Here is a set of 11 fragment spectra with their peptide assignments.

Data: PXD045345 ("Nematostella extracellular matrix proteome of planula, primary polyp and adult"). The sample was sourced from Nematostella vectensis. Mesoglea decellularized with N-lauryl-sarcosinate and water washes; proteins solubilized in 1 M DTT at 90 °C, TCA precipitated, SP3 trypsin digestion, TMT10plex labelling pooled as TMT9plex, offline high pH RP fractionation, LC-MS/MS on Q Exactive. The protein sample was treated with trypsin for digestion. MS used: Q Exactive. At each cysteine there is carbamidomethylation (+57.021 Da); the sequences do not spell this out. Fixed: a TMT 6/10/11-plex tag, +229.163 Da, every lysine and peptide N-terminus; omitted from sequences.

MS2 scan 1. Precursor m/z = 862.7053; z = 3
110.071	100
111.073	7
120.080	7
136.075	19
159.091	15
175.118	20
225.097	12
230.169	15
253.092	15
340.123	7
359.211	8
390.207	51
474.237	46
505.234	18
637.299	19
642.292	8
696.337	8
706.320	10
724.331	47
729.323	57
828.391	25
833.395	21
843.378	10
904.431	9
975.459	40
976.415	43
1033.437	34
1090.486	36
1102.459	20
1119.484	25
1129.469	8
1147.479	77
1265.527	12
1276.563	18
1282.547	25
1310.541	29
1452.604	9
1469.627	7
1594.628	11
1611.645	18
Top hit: EDYSHDGNYWDFVSHDQSR 0.99
Formula: C110[13C]4H153N30[15N]O39
Calculated monoisotopic mass: 2585.1046 Da
Mass error: -4.1 ppm
Protein match: Mannosylglycerate hydrolase MGH1-like glycoside hydrolase domain-containing protein (NEMVEDRAFT_v1g208515, A7S8Q7)
Taxon: Nematostella vectensis
Precursor neutral mass: 2585.094 Da
Fragment matches: 110.071: imm. H, 1147.479: b8, 729.323: y6, 390.207: y3, 724.331: b4, 474.237: b2, 976.415: b6, 975.459: y8, 1090.486: y9, 1033.437: b7, 1310.541: b9, 828.391: y7, 1282.547: a9, 1119.484: a8, 175.118: y1, 637.299: b3, 136.075: imm. Y, 1611.645: b11, 1276.563: y10, 505.234: y4, 253.092: internal HD, 230.169: tag ion, 159.091: imm. W, 225.097: internal SH, 1594.628: b11-NH3, 706.320: b4-H2O, 843.378: b5-H2O, 696.337: a4, 359.211: b1, 642.292: y5, 1129.469: b8-H2O, 111.073: imm. H isotope, 120.080: imm. F, 340.123: internal SHD

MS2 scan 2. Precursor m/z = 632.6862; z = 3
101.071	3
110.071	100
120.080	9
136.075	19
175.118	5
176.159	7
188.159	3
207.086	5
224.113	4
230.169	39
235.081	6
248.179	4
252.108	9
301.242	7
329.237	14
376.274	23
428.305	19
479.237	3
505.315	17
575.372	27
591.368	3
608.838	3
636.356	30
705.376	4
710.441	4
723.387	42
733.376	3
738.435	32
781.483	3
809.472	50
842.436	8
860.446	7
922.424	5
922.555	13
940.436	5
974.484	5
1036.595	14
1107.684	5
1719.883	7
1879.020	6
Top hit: VVFYAINHSMEK 0.99
Formula: C82[13C]8H140N18[15N]2O22S
Calculated monoisotopic mass: 1895.0381 Da
Mass error: -0.7 ppm
Protein match: Eukaryotic translation initiation factor 4 gamma 2 (NEMVEDRAFT_v1g130495, A7ST03)
Taxon: Nematostella vectensis
Precursor neutral mass: 1895.037 Da
Fragment matches: 110.071: imm. H, 809.472: b5, 723.387: y4, 230.169: tag ion, 738.435: b4, 636.356: y3, 575.372: b3, 376.274: y1, 136.075: imm. Y, 428.305: b2, 505.315: y2, 1036.595: b7, 329.237: b1, 922.555: b6, 252.108: internal NH, 120.080: imm. F, 842.436: y5-H2O, 301.242: a1, 860.446: y5, 974.484: y6, 705.376: y4-H2O, 710.441: a4, 224.113: internal NH-CO, 479.237: y6-NH3++

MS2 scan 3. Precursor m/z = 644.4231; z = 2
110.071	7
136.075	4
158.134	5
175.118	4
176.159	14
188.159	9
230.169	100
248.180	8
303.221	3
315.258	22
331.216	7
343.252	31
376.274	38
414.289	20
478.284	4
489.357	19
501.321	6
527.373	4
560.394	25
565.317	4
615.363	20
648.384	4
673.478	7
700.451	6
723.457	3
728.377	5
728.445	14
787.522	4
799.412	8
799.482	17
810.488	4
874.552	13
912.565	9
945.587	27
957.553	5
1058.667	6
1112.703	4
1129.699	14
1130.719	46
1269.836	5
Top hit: IASNIALK 0.99
Formula: C53[13C]8H108N12[15N]2O15
Calculated monoisotopic mass: 1286.8328 Da
Mass error: -0.9 ppm
Protein match: phosphoenolpyruvate carboxykinase (GTP) (NEMVEDRAFT_v1g103590, A7S418)
Taxon: Nematostella vectensis
Precursor neutral mass: 1286.832 Da
Fragment matches: 230.169: tag ion, 376.274: y1, 343.252: b1, 945.587: y7, 560.394: y3, 315.258: a1, 414.289: b2, 615.363: b4, 489.357: y2, 799.482: b6, 728.445: b5, 874.552: y6, 912.565: b7, 673.478: y4, 700.451: a5, 501.321: b3, 787.522: y5

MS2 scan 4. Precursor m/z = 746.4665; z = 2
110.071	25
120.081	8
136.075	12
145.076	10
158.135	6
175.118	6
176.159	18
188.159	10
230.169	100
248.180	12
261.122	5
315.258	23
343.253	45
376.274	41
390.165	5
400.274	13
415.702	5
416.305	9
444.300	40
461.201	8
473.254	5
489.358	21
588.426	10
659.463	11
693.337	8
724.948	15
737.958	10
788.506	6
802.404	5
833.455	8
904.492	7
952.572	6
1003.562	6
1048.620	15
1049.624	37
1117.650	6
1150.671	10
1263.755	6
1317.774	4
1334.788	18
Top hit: LTPYEAVLK 0.90
Formula: C65[13C]8H120N12[15N]2O18
Calculated monoisotopic mass: 1490.9114 Da
Mass error: +4.7 ppm
Protein match: Uncharacterized protein (NEMVEDRAFT_v1g247082, A7SSA0)
Taxon: Nematostella vectensis
Precursor neutral mass: 1490.918 Da
Fragment matches: 230.169: tag ion, 343.253: b1, 376.274: y1, 444.300: b2, 315.258: a1, 489.358: y2, 1048.620: y7, 136.075: imm. Y, 659.463: y4, 588.426: y3, 416.305: a2, 461.201: internal PYEA, 833.455: b5, 904.492: b6, 788.506: y5, 1003.562: b7, 261.122: internal PY, 390.165: internal PYE

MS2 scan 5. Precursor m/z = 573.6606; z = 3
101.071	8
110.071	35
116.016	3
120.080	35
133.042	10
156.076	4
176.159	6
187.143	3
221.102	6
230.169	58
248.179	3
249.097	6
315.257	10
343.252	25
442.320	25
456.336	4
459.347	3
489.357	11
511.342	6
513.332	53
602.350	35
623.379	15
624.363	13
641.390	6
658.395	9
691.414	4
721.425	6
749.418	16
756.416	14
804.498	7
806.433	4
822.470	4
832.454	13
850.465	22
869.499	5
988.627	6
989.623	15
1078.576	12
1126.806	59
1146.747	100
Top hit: LVCFTLDQHK 0.99
Formula: C72[13C]8H129N17[15N]2O20S
Calculated monoisotopic mass: 1717.9591 Da
Mass error: +0.5 ppm
Protein match: Sarcosine dehydrogenase, mitochondrial (NEMVEDRAFT_v1g174872, A7SVT6)
Taxon: Nematostella vectensis
Precursor neutral mass: 1717.960 Da
Fragment matches: 230.169: tag ion, 513.332: y2, 110.071: imm. H, 120.080: imm. F, 602.350: b3, 442.320: b2, 343.252: b1, 850.465: b5, 749.418: b4, 623.379: y3-H2O, 756.416: y4, 624.363: y3-NH3, 832.454: b5-H2O, 1078.576: b7, 133.042: imm. C(cam), 315.257: a1, 101.071: imm. Q, 641.390: y3, 721.425: a4, 869.499: y5, 822.470: a5

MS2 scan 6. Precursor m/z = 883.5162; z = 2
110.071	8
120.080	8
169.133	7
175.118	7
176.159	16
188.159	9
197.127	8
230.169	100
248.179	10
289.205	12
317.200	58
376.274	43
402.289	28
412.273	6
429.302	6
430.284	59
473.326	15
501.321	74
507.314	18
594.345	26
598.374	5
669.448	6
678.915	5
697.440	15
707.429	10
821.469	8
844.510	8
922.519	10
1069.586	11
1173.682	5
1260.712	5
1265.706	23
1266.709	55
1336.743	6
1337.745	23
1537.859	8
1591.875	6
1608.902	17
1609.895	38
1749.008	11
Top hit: SIAPVFTNLSMK 0.99
Formula: C75[13C]8H138N16[15N]2O21S
Calculated monoisotopic mass: 1765.0214 Da
Mass error: -2.0 ppm
Protein match: Thioredoxin domain-containing protein (NEMVEDRAFT_v1g129806, A7SSF5)
Taxon: Nematostella vectensis
Precursor neutral mass: 1765.018 Da
Fragment matches: 230.169: tag ion, 501.321: b3, 430.284: b2, 317.200: b1, 376.274: y1, 402.289: a2, 594.345: y3, 1265.706: y9, 507.314: y2, 473.326: a3, 697.440: b5, 289.205: a1, 1069.586: y7, 707.429: y4, 922.519: y6, 197.127: internal PV, 120.080: imm. F, 844.510: b6, 821.469: y5, 169.133: internal PV-CO, 669.448: a5, 1336.743: y10, 412.273: b2-H2O, 598.374: b4

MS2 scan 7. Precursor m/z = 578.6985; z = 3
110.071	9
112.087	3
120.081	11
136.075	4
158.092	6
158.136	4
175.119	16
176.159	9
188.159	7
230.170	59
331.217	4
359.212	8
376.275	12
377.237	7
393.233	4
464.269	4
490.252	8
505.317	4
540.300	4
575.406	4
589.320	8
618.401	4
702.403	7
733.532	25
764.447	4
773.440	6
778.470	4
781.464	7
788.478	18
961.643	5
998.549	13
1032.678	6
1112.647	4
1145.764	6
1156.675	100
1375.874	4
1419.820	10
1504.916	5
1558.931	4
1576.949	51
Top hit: EMVLAIDKK 0.99
Formula: C70[13C]12H143N14[15N]3O20S
Calculated monoisotopic mass: 1733.0730 Da
Mass error: +0.4 ppm
Protein match: Uncharacterized protein (NEMVEDRAFT_v1g197457, A7RI46)
Taxon: Nematostella vectensis
Precursor neutral mass: 1733.074 Da
Fragment matches: 230.170: tag ion, 733.532: y2, 376.275: y1, 589.320: b3, 359.212: b1, 490.252: b2, 702.403: b4, 1145.764: y6, 1032.678: y5, 773.440: b5, 961.643: y4, 331.217: a1, 1375.874: y8

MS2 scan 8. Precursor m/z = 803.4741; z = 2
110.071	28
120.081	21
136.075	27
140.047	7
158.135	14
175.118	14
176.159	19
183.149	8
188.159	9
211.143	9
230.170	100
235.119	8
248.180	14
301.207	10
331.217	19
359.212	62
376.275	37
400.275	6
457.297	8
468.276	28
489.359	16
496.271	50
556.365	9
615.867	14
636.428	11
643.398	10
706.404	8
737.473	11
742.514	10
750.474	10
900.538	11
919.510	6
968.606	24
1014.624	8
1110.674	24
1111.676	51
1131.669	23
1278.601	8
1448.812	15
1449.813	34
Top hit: EHPLYTFLK 0.99
Formula: C72[13C]8H122N14[15N]2O18
Calculated monoisotopic mass: 1604.9332 Da
Mass error: +0.3 ppm
Protein match: Glutathione peroxidase (NEMVEDRAFT_v1g238222, A7RH41)
Taxon: Nematostella vectensis
Precursor neutral mass: 1604.934 Da
Fragment matches: 230.170: tag ion, 359.212: b1, 496.271: b2, 376.275: y1, 110.071: imm. H, 468.276: a2, 136.075: imm. Y, 1110.674: y7, 120.081: imm. F, 331.217: a1, 489.359: y2, 737.473: y4, 900.538: y5, 636.428: y3, 211.143: internal PL, 235.119: internal HP, 183.149: internal PL-CO, 706.404: b4

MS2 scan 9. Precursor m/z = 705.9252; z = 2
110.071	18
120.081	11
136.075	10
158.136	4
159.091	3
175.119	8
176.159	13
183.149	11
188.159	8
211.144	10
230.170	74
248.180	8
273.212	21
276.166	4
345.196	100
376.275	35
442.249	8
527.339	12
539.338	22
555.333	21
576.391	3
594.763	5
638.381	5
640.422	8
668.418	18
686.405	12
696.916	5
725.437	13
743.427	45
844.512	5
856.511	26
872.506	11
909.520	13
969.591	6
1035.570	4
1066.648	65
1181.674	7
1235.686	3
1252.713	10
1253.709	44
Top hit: DPLLGFYK 0.99
Formula: C63[13C]8H109N11[15N]2O16
Calculated monoisotopic mass: 1409.8324 Da
Mass error: +2.4 ppm
Protein match: Glucosamine 6-phosphate N-acetyltransferase (NEMVEDRAFT_v1g107874, A7S7U8)
Taxon: Nematostella vectensis
Precursor neutral mass: 1409.836 Da
Fragment matches: 345.196: b1, 230.170: tag ion, 1066.648: y7, 743.427: y4, 376.275: y1, 856.511: y5, 539.338: y2, 555.333: b3, 668.418: b4, 725.437: b5, 527.339: a3, 686.405: y3, 183.149: internal PL-CO, 120.081: imm. F, 872.506: b6, 136.075: imm. Y, 211.144: internal PL, 640.422: a4, 442.249: b2, 969.591: y6, 844.512: a6, 696.916: p-H2O++, 1035.570: b7

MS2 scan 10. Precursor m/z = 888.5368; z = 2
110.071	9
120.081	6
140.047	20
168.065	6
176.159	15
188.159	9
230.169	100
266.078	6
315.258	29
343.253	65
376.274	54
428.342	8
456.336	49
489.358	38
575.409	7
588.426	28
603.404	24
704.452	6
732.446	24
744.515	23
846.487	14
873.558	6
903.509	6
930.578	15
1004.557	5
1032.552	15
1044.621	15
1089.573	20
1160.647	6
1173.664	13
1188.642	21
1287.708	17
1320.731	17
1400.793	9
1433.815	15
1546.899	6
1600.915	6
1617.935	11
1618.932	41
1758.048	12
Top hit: LLFENGEGVVLK 0.99
Formula: C77[13C]8H140N16[15N]2O22
Calculated monoisotopic mass: 1775.0599 Da
Mass error: -0.5 ppm
Protein match: Uncharacterized protein (NEMVEDRAFT_v1g238452, A7RI49)
Taxon: Nematostella vectensis
Precursor neutral mass: 1775.059 Da
Fragment matches: 230.169: tag ion, 343.253: b1, 376.274: y1, 456.336: b2, 489.358: y2, 315.258: a1, 588.426: y3, 732.446: b4, 603.404: b3, 744.515: y5, 1188.642: b9, 1089.573: b8, 1320.731: y10, 1287.708: b10, 1044.621: y8, 930.578: y7, 1032.552: b7, 1433.815: y11, 846.487: b5, 1173.664: y9, 1400.793: b11, 428.342: a2, 575.409: a3, 1160.647: a9, 704.452: a4, 120.081: imm. F, 873.558: y6, 903.509: b6, 1004.557: a7

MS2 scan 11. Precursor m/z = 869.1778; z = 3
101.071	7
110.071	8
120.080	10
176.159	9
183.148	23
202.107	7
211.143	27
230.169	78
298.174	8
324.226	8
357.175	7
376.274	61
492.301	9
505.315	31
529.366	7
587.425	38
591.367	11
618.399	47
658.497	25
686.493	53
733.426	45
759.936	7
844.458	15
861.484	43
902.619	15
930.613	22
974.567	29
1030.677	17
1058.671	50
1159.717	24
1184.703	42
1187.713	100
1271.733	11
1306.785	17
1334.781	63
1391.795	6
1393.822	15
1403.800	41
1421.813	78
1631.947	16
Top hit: KVPFQEFSPLLQDLEK 0.99
Formula: C114[13C]12H200N23[15N]3O32
Calculated monoisotopic mass: 2604.5136 Da
Mass error: -0.8 ppm
Protein match: EF-hand domain-containing protein (NEMVEDRAFT_v1g184535, A7S1I1)
Taxon: Nematostella vectensis
Precursor neutral mass: 2604.512 Da
Fragment matches: 1187.713: b6, 230.169: tag ion, 1421.813: b8, 1334.781: b7, 376.274: y1, 686.493: b2, 1058.671: b5, 618.399: y3, 733.426: y4, 861.484: y5, 1184.703: y8, 1403.800: b8-H2O, 587.425: b1, 505.315: y2, 974.567: y6, 211.143: internal PL, 658.497: a2, 1159.717: a6, 183.148: internal PL-CO, 930.613: b4, 1306.785: a7, 1030.677: a5, 1631.947: b10, 902.619: a4, 844.458: y5-NH3, 1393.822: a8, 1271.733: y9, 120.080: imm. F, 298.174: internal SPL, 324.226: internal PLL, 759.936: b9++, 101.071: imm. Q, 357.175: internal LQD